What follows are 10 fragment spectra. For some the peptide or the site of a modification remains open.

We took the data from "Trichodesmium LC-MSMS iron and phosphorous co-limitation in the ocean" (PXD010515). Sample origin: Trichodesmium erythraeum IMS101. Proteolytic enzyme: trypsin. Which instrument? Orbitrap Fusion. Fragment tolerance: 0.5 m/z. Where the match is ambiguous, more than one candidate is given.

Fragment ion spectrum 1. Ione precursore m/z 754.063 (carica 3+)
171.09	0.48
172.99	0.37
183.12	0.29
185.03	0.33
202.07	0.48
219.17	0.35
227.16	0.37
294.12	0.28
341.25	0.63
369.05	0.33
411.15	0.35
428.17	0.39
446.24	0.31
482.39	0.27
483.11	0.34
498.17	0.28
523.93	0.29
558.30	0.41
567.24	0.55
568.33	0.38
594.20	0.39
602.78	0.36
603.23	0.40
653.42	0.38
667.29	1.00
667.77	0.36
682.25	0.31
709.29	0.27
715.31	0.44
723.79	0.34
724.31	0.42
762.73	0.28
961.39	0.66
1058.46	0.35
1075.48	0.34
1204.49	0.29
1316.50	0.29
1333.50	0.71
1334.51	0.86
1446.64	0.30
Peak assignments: y2 +SI = 219.17, y4 +IN = 446.24, b5 = 428.17, b9 = 961.39, b10 +N = 1075.48, b11 +E = 1204.49, b11^2+ = 603.23, b12 +E = 1333.50, b12^2+ = 667.29, b13 +I = 1446.64, b13^2+ = 724.31, b12-17 = 1316.50
Candidates, best first:
  AGEGLKEFENEEIIAAIINSI (0.90)
Chemical formula: C100H162N24O35; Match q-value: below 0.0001; From protein: VWFA domain-containing protein (Tery_3508, Q10YS6); Order not shown by the fragments: A1-L5, K6-E9, I14-I17, I18-N19, S20-I21

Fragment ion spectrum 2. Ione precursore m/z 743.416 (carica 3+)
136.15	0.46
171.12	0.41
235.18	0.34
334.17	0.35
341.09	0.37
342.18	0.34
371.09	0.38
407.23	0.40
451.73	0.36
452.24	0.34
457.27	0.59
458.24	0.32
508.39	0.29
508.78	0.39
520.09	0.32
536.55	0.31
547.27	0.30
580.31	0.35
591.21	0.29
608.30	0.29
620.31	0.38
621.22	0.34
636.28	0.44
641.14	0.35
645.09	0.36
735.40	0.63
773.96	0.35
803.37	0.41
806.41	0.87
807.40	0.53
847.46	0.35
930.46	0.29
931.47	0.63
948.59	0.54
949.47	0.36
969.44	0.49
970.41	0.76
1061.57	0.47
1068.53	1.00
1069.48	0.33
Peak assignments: y3 +FLK = 407.23, y5 +DN = 636.28, y6 +V = 735.40, y7 +A = 806.41, y8 +Y = 969.44, y9 +V = 1068.53, y11^2+ +LV = 641.14, b4 = 457.27, b5 +Y = 620.31, b7 +LN = 847.46, b8 +T = 948.59, b9 +L = 1061.57, b8-18 = 930.46, b8-17 = 931.47, Imm-Y = 136.15, y7 isotope = 807.40, b8 isotope = 949.47, y9 isotope = 1069.48
Candidates, best first:
  KTQVYLNTLVVYAVDNFLK (0.99)
Chemical formula: C105H166N24O29; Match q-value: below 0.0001; From protein: DUF1822 domain-containing protein (Tery_4960, Q10V50); Order not shown by the fragments: K1-V4, L6-N7, D15-N16, F17-K19

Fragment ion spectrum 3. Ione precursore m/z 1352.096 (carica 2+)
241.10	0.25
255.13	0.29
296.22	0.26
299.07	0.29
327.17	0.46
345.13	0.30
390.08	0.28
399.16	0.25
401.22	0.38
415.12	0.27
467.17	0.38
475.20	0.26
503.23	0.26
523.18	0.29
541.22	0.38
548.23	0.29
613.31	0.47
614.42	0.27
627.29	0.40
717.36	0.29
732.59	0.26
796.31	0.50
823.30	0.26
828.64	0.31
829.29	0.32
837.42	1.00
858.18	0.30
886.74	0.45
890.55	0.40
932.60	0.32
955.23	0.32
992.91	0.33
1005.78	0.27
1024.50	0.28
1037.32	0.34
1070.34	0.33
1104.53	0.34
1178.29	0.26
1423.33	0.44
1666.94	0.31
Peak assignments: y6 = 717.36, y8 +FC[Carbamidomethyl] = 1024.50, b3 +ESQ = 345.13, b3-18 = 327.17, b4-17 = 399.16
Candidates, best first:
  ESQANSSGQDFESAQLFC[Carbamidomethyl]NDILKD (0.60)
  something else (0.40)

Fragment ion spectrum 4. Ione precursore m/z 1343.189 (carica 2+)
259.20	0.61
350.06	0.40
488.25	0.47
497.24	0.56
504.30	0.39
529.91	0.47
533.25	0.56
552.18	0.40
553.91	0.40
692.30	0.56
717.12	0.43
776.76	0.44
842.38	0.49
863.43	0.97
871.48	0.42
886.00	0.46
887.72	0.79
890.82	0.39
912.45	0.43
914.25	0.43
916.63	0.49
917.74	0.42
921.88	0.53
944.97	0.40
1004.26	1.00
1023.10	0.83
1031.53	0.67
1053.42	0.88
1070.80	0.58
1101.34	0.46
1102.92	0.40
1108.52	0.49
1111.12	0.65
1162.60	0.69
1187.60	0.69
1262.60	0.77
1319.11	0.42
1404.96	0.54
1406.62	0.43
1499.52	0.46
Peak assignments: y4 = 504.30, y10 = 1162.60
Candidates, best first:
  SQLQNQELQIELVESNSQLQQTK (0.60)
  something else (0.40)

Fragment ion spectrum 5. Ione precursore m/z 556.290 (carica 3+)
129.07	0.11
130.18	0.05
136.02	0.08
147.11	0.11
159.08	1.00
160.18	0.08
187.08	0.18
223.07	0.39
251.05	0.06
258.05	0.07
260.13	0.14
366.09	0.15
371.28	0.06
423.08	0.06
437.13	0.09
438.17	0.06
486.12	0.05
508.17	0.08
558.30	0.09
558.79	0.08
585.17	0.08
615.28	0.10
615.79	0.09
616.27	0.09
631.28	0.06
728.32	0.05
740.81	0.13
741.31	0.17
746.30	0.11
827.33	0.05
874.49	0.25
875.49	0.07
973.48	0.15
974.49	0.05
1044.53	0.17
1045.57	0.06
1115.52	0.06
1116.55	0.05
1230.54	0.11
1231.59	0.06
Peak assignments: y1 +K = 147.11, y2 +L = 260.13, y5 +LEE = 631.28, y6 +D = 746.30, y7 +K = 874.49, y8 +V = 973.48, y9 +A = 1044.53, y10 +A = 1115.52, y10^2+ = 558.30, y11 +D = 1230.54, y11^2+ = 615.79, y13^2+ +SY = 741.31, b2 +SV = 187.08, b4 +SY = 437.13, y1-18 = 129.07, y3-18 = 371.28, y6-18 = 728.32, a2 = 159.08, Imm-Y = 136.02, y7 isotope = 875.49, y8 isotope = 974.49, y9 isotope = 1045.57, y10 isotope = 1116.55, y11 isotope = 1231.59
Candidates, best first:
  SVSYDAAVKDLEELK (0.99)
Chemical formula: C73H119N17O27; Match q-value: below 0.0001; From protein: oligopeptidase A (Tery_4649, Q10VV5); Order not shown by the fragments: S1-V2, S3-Y4, L11-E13

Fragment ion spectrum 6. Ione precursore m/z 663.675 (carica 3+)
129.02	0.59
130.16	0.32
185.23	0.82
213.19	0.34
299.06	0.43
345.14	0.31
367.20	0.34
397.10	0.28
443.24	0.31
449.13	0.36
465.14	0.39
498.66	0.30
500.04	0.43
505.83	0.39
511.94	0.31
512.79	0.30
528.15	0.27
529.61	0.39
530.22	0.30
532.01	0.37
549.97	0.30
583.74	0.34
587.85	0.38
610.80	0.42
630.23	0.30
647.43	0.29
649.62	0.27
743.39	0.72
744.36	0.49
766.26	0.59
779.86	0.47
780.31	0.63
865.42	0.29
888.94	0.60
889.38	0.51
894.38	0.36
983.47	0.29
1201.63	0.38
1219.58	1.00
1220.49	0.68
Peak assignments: y4 = 449.13, y7 +DDS = 766.26, y8 +K = 894.38, y11 +PDI = 1219.58, y16^2+ = 888.94, b2 +VI = 213.19, y1-18 = 129.02, a2 = 185.23, y11 isotope = 1220.49
Candidates, best first:
  VINDSLKPDIKDDSNSTK (0.90)
Chemical formula: C83H141N23O33; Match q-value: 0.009; From protein: Uncharacterized protein (Tery_4246, Q10WX8); Order not shown by the fragments: V1-I2, N3-K7, P8-I10, D12-S14, N15-K18

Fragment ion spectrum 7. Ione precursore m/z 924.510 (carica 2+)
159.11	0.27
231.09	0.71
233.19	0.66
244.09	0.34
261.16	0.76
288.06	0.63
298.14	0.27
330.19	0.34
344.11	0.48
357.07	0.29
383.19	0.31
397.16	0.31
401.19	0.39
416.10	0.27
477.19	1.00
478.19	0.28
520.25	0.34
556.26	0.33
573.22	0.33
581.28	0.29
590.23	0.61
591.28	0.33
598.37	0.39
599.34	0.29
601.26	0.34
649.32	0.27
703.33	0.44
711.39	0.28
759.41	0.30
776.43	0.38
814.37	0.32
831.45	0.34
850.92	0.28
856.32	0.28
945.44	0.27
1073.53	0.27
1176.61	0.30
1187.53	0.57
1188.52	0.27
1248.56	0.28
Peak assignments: y7 = 776.43, y11 = 1176.61, b2 +TE = 231.09, b3 +L = 344.11, b5 +AW = 601.26, b7 +AS = 759.41, y3-17 = 330.19, b4-18 = 397.16, Imm-W = 159.11
Candidates, best first:
  TELAWASSLLLTNTVTK (0.90)
Chemical formula: C83H138N20O27; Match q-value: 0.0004; From protein: Cofactor assembly of complex C subunit B (Tery_0953, Q117I1); Order not shown by the fragments: T1-E2, A4-W5, S8-L10, L11-K17

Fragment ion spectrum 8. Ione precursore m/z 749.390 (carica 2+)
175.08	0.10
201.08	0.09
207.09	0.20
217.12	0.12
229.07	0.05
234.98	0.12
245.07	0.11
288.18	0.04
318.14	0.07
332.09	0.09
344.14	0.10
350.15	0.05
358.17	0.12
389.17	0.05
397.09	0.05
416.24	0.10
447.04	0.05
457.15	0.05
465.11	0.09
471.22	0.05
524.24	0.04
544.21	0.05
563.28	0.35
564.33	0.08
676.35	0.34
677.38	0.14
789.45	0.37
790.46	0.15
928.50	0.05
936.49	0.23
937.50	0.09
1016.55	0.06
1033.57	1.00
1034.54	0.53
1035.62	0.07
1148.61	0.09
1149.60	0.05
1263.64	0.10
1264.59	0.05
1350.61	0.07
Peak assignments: y1 +R = 175.08, y2 +L = 288.18, y3 +Q = 416.24, y4 +F = 563.28, y5 +L = 676.35, y6 +L = 789.45, y7 +F = 936.49, y8 +P = 1033.57, y9 +D = 1148.61, y10 +D = 1263.64, y11 +S = 1350.61, b2 +FS = 234.98, b3 +D = 350.15, b4 +D = 465.11, y8-17 = 1016.55, b2-18 = 217.12, b3-18 = 332.09, b4-18 = 447.04, b5-18 = 544.21, a2 = 207.09, y4 isotope = 564.33, y5 isotope = 677.38, y6 isotope = 790.46, y7 isotope = 937.50, y8 isotope = 1034.54, y9 isotope = 1149.60, y10 isotope = 1264.59
Candidates, best first:
  FSDDPFLLFQLR (0.99)
Chemical formula: C72H104N16O19; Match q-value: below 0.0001; From protein: Zinc finger, SWIM-type (Tery_0457, Q119A9); Order not shown by the fragments: none

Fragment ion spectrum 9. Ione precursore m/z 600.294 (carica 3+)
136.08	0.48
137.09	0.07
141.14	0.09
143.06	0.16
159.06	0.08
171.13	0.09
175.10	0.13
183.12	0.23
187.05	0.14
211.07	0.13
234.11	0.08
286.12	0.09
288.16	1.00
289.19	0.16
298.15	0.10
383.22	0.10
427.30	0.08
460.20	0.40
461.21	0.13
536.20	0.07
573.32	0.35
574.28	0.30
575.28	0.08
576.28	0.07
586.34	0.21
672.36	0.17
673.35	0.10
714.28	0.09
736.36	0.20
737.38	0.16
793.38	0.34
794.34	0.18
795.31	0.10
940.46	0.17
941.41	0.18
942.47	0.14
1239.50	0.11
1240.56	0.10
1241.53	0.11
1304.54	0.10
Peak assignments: y1 +R = 175.10, y2 +L = 288.16, y4 +GD = 460.20, y5 +I = 573.32, y6 +Y = 736.36, y7 +G = 793.38, y8 +F = 940.46, b2 +AD = 187.05, b3 +V = 286.12, b4 +P = 383.22, y9-17^2+ = 536.20, a2 = 159.06, Imm-Y = 136.08, y4 isotope = 461.21, y7 isotope = 794.34
Candidates, best first:
  ADVPLSEM[Oxidation]FGYIGDLR (0.99)
Chemical formula: C80H123N19O26S; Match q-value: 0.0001; From protein: Elongation factor G 2 (fusA2, Q10W80); Order not shown by the fragments: A1-D2, L5-M8, G13-D14

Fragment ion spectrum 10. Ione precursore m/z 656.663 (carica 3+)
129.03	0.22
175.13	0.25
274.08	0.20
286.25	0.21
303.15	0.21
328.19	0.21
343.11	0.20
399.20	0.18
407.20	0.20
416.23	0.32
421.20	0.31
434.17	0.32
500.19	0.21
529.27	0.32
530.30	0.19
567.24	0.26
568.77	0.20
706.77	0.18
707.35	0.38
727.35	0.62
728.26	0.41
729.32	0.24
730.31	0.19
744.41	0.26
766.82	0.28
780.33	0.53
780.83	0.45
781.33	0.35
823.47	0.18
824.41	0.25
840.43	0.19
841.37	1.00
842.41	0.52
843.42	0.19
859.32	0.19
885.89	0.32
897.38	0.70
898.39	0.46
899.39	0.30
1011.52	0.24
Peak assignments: y3 +LFK = 407.20, y4 +C[Carbamidomethyl] = 567.24, y5 +C[Carbamidomethyl] = 727.35, y6 +L = 840.43, y7 +G = 897.38, b3 +VLD = 328.19, b9 = 859.32, y1-18 = 129.03, y6-17 = 823.47, b9-18^2+ or y6^2+ = 421.20, y7 isotope = 898.39
Candidates, best first:
  VLDLGC[Carbamidomethyl]GSGVLGLC[Carbamidomethyl]C[Carbamidomethyl]LFK (0.90)
Chemical formula: C85H142N22O25S3; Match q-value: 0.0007; From protein: Methyltransferase small domain-containing protein (Tery_4387, Q10WJ8); Order not shown by the fragments: V1-D3, L4-G9, V10-L11, L16-K18